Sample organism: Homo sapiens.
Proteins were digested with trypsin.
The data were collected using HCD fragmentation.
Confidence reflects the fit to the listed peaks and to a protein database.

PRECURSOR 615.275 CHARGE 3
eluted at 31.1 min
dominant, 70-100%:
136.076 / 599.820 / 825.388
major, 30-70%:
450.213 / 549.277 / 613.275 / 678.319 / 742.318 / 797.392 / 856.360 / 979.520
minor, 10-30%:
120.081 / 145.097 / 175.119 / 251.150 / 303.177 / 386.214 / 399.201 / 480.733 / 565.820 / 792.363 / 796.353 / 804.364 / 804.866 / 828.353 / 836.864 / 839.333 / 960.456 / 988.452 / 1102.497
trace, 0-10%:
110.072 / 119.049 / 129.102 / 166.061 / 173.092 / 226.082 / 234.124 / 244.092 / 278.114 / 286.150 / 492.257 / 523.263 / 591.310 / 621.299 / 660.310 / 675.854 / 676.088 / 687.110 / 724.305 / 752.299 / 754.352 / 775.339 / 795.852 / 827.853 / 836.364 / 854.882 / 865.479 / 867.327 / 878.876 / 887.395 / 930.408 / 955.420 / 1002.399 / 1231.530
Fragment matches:
m/z 120.081: immonium F
m/z 136.076: immonium Y
m/z 145.097: a2
m/z 173.092: b2
m/z 175.119: y1
m/z 226.082: NE-H2O internal
m/z 244.092: NE internal
m/z 278.114: YN internal
m/z 286.150: y2-NH3
m/z 303.177: y2
m/z 386.214: y3-CH4SO
m/z 450.213: y3
m/z 492.257: b4
m/z 549.277: y4-CH4SO
m/z 613.275: y4
m/z 621.299: b5
m/z 660.310: b6-H2O
m/z 678.319: b6
m/z 724.305: y5-H2O
m/z 742.318: y5
m/z 792.363: y6-CH4SO
m/z 797.392: a7
m/z 804.364: y12-CH4SO²⁺
m/z 804.866: y12-CH4SO²⁺+i
m/z 825.388: b7
m/z 827.853: y12-NH3²⁺
m/z 828.353: y12-NH3²⁺+i
m/z 836.364: y12²⁺
m/z 836.864: y12²⁺+i
m/z 839.333: y6-NH3
m/z 856.360: y6
m/z 955.420: y7-CH4SO
m/z 960.456: a8
m/z 988.452: b8
m/z 1002.399: y7-NH3
m/z 1102.497: b9
m/z 1231.530: b10
Putative IDs:
1. ATYREGFYNEYM(ox)QR	99%
PTMs: oxidation on M12
Molecular formula: C81H114N22O26S
Monoisotopic mass: 1842.7995 Da
Intensity explained: 70%
Organism: Homo sapiens